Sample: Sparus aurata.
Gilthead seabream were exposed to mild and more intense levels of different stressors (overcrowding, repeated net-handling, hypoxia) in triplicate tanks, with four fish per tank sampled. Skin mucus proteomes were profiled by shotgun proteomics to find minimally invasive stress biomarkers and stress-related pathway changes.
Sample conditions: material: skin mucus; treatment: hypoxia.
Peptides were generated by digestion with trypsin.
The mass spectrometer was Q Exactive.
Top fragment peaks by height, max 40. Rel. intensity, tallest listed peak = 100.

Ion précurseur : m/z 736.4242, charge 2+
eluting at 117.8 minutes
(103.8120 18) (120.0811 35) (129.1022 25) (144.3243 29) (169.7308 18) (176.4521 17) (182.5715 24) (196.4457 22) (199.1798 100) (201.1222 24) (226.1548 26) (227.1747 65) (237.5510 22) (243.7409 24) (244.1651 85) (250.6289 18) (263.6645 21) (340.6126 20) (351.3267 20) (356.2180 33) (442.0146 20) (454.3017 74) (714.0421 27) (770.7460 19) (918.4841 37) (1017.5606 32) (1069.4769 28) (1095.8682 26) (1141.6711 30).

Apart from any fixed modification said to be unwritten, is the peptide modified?
No, there is none to report.

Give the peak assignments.
244.1651 y2 +PK, 454.3017 y4 +PL, 918.4841 y8, 1017.5606 y9 +V, 227.1747 b2 +LL, 356.2180 b3 +E, 129.1022 y1-H2O, 226.1548 y2-H2O, 199.1798 a2

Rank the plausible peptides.
LLEVVDSYVPLPK - 0.99

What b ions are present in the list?
b2 and b3.

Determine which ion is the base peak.
The peak at m/z 199.1798 belongs to a2, i.e. the first 2 residues (LL), charge 1+, minus CO.